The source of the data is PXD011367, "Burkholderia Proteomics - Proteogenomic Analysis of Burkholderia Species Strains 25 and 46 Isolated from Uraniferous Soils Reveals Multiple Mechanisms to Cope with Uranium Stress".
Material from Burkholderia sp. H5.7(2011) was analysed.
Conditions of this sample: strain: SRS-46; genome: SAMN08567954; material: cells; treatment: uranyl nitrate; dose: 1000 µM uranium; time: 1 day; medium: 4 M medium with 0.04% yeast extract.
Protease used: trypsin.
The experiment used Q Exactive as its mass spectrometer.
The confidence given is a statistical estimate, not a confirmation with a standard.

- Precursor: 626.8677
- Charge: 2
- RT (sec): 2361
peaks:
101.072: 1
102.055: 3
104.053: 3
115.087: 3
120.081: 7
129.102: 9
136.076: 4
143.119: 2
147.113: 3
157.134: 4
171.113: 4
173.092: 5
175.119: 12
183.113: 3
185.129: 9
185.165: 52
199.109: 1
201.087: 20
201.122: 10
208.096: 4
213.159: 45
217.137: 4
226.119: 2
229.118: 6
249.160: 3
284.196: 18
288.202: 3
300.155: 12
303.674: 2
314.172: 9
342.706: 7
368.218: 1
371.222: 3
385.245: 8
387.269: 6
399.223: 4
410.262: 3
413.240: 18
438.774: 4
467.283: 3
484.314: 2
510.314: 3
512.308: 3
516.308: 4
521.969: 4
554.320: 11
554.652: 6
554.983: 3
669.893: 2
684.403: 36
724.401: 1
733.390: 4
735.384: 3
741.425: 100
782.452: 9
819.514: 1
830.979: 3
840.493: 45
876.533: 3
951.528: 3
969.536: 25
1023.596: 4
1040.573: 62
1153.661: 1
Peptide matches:
* VLAEVGPAEVLR	secure, 99%
Monoisotopic mass: 1251.7187 Da
Explained intensity: 81%
Bond coverage: 10 of 11
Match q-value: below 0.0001
Residues whose order the peaks leave open: P7-A8
Fragment annotation: 741.43 [y7]; 1040.57 [y10]; 185.17 [a2]; 840.49 [y8]; 213.16 [b2]; 684.40 [y6]; 969.54 [y9]; 201.09 [int AE]; 284.20 [b3]; 413.24 [b4]; 300.16 [int AEV]; 175.12 [y1]; 201.12 [int EV-CO]; 314.17 [int LAE]; 185.13 [int LA]; 385.25 [a4]; 342.71 [y6++]; 229.12 [int EV]; 387.27 [y3]; 173.09 [int AE-CO]; 157.13 [int LA-CO]; 516.31 [y4]; 512.31 [b5]; 951.53 [y9-H2O]; 102.06 [imm E]; 288.20 [y2]; 484.31 [a5]; 226.12 [int GPA]; 724.40 [y7-NH3]; 1153.66 [y11]